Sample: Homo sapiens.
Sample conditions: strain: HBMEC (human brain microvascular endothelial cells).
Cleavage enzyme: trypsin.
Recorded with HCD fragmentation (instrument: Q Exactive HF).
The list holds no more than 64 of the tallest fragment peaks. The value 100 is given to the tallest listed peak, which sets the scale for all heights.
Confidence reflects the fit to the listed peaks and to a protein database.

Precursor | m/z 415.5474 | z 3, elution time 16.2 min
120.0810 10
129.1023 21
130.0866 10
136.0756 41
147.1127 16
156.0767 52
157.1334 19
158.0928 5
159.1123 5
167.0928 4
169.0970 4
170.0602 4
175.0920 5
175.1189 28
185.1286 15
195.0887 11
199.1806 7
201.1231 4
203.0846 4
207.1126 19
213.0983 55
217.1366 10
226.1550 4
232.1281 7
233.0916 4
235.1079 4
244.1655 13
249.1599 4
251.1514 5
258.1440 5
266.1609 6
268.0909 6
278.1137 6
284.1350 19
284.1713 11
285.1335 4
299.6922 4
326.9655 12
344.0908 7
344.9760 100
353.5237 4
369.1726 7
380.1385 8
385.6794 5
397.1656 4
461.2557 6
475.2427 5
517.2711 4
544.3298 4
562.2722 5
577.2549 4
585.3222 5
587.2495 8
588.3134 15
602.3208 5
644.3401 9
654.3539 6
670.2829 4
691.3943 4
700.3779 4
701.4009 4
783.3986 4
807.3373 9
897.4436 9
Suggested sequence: LAYNEEQIHK
Estimated probability: 0.99
Modifications: none | Formula: C55H85N15O18 | Calculated mass: 1243.6197 Da | Mass error: +0.5 ppm | Backbone bonds with an ion: 6 of 9 | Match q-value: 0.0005 | Neutral mass: 1243.620 Da | Residues whose order the peaks leave open: L1-A2, E6-I8
Fragment ions:
129.10	y1-H2O
130.09	y1-NH3
136.08	Imm-Y
147.11	y1
157.13	a2
185.13	b2
266.16	y2-H2O
284.17	y2
654.35	y5
783.40	y6
897.44	y7